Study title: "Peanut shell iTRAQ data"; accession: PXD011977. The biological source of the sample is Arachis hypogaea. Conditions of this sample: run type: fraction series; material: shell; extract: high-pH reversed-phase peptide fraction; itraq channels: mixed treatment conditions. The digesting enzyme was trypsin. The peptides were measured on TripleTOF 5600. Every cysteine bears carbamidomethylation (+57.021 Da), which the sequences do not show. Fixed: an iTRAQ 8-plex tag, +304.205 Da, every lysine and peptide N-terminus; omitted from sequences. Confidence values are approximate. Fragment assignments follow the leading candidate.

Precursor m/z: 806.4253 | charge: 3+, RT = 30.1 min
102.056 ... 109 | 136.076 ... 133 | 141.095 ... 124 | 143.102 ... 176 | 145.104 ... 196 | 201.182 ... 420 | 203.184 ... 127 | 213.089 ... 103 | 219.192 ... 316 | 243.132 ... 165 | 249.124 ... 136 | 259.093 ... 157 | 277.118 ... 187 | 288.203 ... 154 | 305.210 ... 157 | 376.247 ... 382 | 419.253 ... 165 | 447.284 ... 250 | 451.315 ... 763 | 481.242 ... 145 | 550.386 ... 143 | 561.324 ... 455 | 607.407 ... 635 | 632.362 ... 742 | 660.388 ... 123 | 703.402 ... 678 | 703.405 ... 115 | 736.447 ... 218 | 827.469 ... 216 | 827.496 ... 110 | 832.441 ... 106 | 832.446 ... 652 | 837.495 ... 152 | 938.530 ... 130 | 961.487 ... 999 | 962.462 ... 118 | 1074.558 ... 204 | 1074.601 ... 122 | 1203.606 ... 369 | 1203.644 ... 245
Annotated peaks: 451.315 (y1+) | 550.386 (y2+) | 607.407 (y3+) | 736.447 (y4+) | 837.495 (y5+) | 419.253 (y5++) | 938.530 (y6+) | 376.247 (b1+) | 447.284 (b2+) | 561.324 (b3+) | 632.362 (b4+) | 703.405 (b5+) | 832.446 (b6+) | 961.487 (b7+) | 1074.558 (b8+) | 1203.606 (b9+) | 243.132 (int. EL) | 249.124 (int. EF-CO) | 259.093 (int. EE) | 277.118 (int. EF) | 102.056 (imm(E)) | 305.210 (tag ion)
Possible sequences:
  AANAAEELEFETTEGVK - 99%
Modifications: only the fixed ones; Calculated monoisotopic mass: 2416.2583 Da; Cleavages seen: 15 of 16; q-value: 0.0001; Measured neutral mass: 2416.254 Da; Residues the ladder does not order: F10-E11